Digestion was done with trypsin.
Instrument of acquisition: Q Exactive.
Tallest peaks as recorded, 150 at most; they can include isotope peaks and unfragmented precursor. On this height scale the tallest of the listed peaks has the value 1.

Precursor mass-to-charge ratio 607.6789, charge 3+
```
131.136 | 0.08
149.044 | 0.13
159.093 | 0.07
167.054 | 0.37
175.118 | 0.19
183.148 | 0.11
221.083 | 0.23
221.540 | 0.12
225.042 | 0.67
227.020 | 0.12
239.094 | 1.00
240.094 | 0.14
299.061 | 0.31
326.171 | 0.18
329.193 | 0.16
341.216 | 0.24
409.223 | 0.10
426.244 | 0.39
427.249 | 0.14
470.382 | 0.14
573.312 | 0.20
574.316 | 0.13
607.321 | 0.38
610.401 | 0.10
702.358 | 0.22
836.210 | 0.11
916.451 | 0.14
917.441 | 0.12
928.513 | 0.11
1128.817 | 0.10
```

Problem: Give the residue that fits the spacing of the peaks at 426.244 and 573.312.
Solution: Spacing 147.068 -> phenylalanine (F), residue mass 147.068.

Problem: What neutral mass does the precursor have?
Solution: 1820.015 Da, where the mass equals 3 times (m/z − 1.00728).

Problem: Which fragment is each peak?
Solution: 175.118 (y1 +R), 329.193 (y3 +PG), 426.244 (y4 +P), 573.312 (y5 +F), 702.358 (y6 +E), 916.451 (y8 +DV), 341.216 (b3 +VIQ), 610.401 (b6 +VIG), 409.223 (y4-NH3), 427.249 (y4 iso1), 574.316 (y5 iso1)

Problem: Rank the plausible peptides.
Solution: VIQVIGPVVDVEFPPGR - 99%

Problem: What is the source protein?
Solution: ATP synthase subunit beta (atpD, A0A0K2G7Z8), residues 6 to 22.